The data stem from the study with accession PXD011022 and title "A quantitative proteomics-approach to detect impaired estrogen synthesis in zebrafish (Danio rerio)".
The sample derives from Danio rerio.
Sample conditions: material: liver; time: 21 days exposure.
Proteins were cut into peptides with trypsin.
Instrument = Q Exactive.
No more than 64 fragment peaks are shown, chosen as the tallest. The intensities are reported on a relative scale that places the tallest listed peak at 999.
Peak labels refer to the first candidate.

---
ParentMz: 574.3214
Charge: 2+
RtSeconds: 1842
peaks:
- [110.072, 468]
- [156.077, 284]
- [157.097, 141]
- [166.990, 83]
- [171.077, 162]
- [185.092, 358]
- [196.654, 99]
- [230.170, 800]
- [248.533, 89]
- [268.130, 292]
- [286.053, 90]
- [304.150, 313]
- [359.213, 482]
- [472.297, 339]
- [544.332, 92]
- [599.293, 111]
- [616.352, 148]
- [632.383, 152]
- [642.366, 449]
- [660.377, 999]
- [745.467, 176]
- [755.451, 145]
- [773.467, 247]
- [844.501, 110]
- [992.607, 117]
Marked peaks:
304.150 → y3 +PST
359.213 → b1 +[+229.1629]-E
472.297 → b2 +I
660.377 → b4 +TS
773.467 → b5 +L
844.501 → b6 +A
642.366 → b4-H2O
755.451 → b5-H2O
632.383 → a4
745.467 → a5
157.097 → PS-CO internal
185.092 → PS internal
230.170 → whole tag
ID: [+229.1629]-EITSLAPST, probability 99%
Calculated monoisotopic mass: 1146.6335 Da
Bonds covered: 5 of 8
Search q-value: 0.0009
Precursor neutral mass: 1146.628 Da
Residues whose order the peaks leave open: T3-S4, P7-T9